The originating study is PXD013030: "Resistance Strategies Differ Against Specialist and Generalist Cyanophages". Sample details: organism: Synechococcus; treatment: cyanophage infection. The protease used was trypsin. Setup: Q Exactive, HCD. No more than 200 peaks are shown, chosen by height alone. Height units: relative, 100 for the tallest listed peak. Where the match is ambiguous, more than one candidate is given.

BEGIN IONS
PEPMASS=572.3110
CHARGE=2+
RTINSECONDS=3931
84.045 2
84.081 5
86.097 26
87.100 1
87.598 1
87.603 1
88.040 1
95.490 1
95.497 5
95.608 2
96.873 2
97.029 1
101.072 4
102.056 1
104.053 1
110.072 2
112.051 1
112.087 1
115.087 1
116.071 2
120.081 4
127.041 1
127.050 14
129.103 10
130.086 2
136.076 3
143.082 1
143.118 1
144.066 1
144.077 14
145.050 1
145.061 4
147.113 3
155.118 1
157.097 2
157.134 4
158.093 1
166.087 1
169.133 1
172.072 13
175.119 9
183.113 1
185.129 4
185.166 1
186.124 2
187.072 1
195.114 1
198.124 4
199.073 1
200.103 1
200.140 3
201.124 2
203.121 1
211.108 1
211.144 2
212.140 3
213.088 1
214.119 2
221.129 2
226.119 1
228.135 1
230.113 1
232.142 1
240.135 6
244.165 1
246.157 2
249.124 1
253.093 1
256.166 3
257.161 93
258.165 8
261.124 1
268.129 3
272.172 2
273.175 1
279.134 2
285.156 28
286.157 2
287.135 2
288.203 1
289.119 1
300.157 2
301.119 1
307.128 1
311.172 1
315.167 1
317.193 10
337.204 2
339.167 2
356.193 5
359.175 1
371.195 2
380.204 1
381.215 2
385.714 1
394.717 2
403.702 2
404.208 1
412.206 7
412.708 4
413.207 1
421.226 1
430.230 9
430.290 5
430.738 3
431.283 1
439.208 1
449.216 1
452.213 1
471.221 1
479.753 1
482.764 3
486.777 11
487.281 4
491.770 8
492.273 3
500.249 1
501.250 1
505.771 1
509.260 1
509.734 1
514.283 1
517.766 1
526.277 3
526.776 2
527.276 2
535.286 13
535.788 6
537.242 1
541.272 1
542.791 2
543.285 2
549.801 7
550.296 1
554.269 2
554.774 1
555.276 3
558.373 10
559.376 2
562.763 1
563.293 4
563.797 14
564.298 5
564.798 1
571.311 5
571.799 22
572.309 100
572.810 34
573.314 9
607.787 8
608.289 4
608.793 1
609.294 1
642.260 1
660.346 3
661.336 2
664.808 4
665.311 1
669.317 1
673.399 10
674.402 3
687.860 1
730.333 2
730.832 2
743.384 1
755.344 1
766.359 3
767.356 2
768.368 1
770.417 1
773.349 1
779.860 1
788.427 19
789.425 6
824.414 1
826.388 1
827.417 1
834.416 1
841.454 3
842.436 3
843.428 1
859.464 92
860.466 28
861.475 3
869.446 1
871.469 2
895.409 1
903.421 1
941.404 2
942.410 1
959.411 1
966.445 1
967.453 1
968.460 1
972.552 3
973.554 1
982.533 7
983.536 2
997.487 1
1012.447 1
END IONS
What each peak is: 175.119 y(1) +R, 246.157 y(2) +A, 317.193 y(3) +A, 558.373 y(5) +KI, 673.399 y(6) +D, 337.204 y(6)++, 788.427 y(7) +D, 394.717 y(7)++, 859.464 y(8) +A, 972.552 y(9) +I, 486.777 y(9)++, 172.072 b(1) +[Carbamidomethyl]-N, 285.156 b(2) +I, 356.193 b(3) +A, 471.221 b(4) +D, 158.093 y(1)-NH3, 770.417 y(7)-H2O, 385.714 y(7)-H2O++, 841.454 y(8)-H2O, 842.436 y(8)-NH3, 421.226 y(8)-H2O++, 268.129 b(2)-NH3, 339.167 b(3)-NH3, 144.077 a(1), 257.161 a(2), 563.797 parent-NH3++, 572.309 parent++, 115.087 AA-CO internal, 143.082 AA internal, 157.134 IA-CO internal, 185.129 IA internal, 187.072 AD internal, 256.166 IAA internal, 300.157 IAD internal, 84.081 imm(K-NH3), 86.097 imm(L/I), 88.040 imm(D), 112.087 imm(R-NH3), 87.100 imm(L/I) isotope, 258.165 a(2) isotope, 286.157 b(2) isotope, 487.281 y(9)++ isotope, 559.376 y(5) isotope, 564.298 parent-NH3++ isotope, 564.798 parent-NH3++ 2nd isotope, 572.810 parent++ isotope, 573.314 parent++ 2nd isotope, 674.402 y(6) isotope, 789.425 y(7) isotope, 860.466 y(8) isotope, 861.475 y(8) 2nd isotope, 973.554 y(9) isotope
Call: [Carbamidomethyl]-NIADDKIAAR (prob. 0.70); none of these (prob. 0.30)
Neutral mass: 1142.607 Da